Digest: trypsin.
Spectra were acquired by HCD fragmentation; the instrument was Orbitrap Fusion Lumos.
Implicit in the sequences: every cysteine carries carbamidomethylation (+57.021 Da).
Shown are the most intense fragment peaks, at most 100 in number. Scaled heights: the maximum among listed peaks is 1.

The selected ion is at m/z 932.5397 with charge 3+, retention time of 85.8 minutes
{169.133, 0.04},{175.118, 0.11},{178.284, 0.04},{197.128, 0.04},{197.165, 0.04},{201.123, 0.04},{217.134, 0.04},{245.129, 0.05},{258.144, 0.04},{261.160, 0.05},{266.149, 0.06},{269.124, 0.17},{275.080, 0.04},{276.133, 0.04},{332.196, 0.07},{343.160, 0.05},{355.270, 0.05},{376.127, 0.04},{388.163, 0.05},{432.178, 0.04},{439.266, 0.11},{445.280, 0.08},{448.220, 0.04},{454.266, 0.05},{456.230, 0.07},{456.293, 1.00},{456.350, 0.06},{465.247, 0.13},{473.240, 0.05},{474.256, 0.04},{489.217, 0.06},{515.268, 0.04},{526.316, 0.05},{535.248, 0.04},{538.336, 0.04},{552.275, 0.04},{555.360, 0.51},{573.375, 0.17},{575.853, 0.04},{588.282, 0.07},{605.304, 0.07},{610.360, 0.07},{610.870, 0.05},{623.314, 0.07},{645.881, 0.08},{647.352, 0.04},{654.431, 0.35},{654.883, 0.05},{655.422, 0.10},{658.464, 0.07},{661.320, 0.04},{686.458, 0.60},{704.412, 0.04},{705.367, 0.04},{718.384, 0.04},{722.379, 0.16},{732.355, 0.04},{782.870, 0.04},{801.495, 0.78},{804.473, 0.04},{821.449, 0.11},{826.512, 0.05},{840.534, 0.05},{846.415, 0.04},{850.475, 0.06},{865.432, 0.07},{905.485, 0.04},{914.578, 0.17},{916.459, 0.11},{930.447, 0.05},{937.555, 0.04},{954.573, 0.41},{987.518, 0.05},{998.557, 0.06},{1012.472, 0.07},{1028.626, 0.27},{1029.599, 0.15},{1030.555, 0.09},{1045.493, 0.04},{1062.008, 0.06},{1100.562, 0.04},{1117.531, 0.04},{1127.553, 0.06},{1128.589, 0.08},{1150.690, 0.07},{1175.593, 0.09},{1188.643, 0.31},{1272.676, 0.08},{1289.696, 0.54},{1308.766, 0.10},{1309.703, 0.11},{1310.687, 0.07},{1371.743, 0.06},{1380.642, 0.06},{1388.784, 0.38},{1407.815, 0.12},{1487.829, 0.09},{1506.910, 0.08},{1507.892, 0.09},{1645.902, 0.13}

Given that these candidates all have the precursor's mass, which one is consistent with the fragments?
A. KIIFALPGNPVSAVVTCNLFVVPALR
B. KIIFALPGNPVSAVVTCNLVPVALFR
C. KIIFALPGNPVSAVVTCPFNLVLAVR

Choice A, KIIFALPGNPVSAVVTCNLFVVPALR.

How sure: 0.99
Peak assignments: y1 = 175.118, y4 = 456.293, y5 = 555.360, y6 = 654.431, y7 = 801.495, y8 = 914.578, y9 = 1028.626, y10 = 1188.643, y11 = 1289.696, y12 = 1388.784, y13 = 1487.829, y15 = 1645.902, b3 = 355.270, b5 = 573.375, b6 = 686.458, b8 = 840.534, b9 = 954.573, b10^2 = 526.316, b11 = 1150.690, b11^2 = 575.853, b13 = 1308.766, b13^2 = 654.883, b14 = 1407.815, b14^2 = 704.412, b15 = 1506.910, b16^2 = 804.473, y4-NH3 = 439.266, y5-NH3 = 538.336, y11-NH3 = 1272.676, y12-NH3 = 1371.743, b3-H2O^2 = 169.133, b9-NH3 = 937.555, b12-H2O^2 = 610.360, b13-H2O^2 = 645.881, a6 = 658.464, internal PV = 197.128, internal VT = 201.123, internal VSA = 258.144, internal IF = 261.160, internal PGN = 269.124, internal CN = 275.080, internal IFA = 332.196, internal TCN = 376.127, internal CNL = 388.163, internal IIFA = 445.280, internal PVSAV = 454.266, internal PGNPV = 465.247, internal PGNPVS = 552.275